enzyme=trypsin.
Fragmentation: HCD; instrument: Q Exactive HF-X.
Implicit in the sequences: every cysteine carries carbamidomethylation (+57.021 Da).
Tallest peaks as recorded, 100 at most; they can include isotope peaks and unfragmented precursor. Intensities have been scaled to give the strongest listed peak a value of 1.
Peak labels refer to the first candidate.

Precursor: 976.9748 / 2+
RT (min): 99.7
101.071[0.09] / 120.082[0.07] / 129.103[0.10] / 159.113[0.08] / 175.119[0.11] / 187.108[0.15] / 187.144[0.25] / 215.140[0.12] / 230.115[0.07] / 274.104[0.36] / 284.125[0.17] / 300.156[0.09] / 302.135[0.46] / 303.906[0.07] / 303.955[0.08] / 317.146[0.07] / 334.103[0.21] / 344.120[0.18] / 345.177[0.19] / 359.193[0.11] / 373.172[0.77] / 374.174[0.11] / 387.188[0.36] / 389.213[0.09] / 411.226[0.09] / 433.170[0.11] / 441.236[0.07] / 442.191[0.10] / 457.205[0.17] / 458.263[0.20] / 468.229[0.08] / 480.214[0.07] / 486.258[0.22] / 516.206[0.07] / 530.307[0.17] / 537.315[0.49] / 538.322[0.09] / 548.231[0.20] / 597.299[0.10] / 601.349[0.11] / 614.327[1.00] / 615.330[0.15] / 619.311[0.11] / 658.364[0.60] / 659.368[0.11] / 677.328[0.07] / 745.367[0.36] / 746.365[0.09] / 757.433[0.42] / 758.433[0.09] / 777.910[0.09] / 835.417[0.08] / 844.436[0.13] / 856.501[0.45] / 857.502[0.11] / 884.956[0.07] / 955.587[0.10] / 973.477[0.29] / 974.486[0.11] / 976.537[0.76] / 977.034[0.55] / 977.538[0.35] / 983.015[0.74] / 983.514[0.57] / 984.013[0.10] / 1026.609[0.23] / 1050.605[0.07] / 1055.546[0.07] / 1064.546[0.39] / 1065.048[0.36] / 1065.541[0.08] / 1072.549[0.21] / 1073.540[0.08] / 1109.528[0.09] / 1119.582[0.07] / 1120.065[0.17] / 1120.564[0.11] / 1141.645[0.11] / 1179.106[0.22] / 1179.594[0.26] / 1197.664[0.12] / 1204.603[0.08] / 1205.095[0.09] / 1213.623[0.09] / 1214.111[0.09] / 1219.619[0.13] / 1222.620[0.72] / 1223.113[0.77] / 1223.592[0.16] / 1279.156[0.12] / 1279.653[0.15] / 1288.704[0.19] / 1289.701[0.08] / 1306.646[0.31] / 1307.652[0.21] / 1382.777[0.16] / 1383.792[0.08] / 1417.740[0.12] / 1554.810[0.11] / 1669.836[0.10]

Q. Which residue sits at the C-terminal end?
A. K, that is, lysine.

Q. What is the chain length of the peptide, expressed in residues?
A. Residues: 16.

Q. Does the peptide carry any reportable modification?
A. Yes, this peptide has dioxidation on W4.

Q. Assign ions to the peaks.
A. y5 (614.327) | y6 (745.367) | y11 (1306.646) | y8 (973.477) | a2 (187.144) | y11 13C (1307.652) | y9 (1072.549) | b4 (548.231) | y5 13C (615.330) | y7 (844.436) | y10 (1219.619) | b2 (215.140) | y8 13C (974.486) | DW(+31.99)V internal (433.170) | y5-NH3 (597.299) | y1-H2O (129.103) | b9 (1109.528) | imm Q (101.071) | y6 13C (746.365) | y3 (389.213) | imm F (120.082)

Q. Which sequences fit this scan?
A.
- TIDW(+31.99)VSFVEVMPQNQK (strong, 90%)

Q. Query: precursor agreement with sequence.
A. The m/z calculates to 976.9748, so the error is 0.0 ppm.

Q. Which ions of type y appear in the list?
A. y3, y5, y6, y7, y8, y9, y10 and y11.